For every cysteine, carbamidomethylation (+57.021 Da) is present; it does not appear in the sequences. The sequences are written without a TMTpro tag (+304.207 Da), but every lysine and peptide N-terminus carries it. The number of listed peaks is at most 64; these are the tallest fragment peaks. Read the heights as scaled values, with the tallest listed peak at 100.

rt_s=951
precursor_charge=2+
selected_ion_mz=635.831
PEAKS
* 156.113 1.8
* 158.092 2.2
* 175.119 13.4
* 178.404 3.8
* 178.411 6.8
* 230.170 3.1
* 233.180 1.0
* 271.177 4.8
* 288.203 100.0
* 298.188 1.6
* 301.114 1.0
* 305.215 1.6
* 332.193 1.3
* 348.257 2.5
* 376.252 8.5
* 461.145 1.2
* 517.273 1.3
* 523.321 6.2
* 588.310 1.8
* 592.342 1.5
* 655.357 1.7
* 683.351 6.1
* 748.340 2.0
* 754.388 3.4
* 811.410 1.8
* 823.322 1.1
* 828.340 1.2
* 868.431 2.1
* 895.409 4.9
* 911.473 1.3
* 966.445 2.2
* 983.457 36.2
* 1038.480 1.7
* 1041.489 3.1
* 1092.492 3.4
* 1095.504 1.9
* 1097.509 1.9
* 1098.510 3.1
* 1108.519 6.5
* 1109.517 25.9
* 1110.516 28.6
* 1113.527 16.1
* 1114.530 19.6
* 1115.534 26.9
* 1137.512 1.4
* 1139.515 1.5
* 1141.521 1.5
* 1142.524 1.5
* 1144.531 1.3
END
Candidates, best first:
- AFCAGGDIR (0.99)
Calculated monoisotopic mass: 1269.6460 Da
Share of listed intensity explained: 54%
Bonds covered: 8 of 8
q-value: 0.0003
Protein: 3-hydroxyisobutyryl-CoA hydrolase, mitochondrial (HIBCH, Q6NVY1)
Position in protein: 93-101
Protein's organism: Homo sapiens
Precursor neutral mass: 1269.647 Da
Peak labels: y1-NH3 (158.092); y1 (175.119); y2-NH3 (271.177); y2 (288.203); int(AGGD) (301.114); intact tag (305.215); a1 (348.257); b1 (376.252); y5 (517.273); b2 (523.321); y6 (588.310); a3 (655.357); b3 (683.351); y7 (748.340); b4 (754.388); b5 (811.410); b6 (868.431); y8 (895.409); b7 (983.457)

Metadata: The origin of the sample is Homo sapiens. enzyme=trypsin. The instrument in this experiment was Orbitrap Fusion Lumos; ions were fragmented by HCD.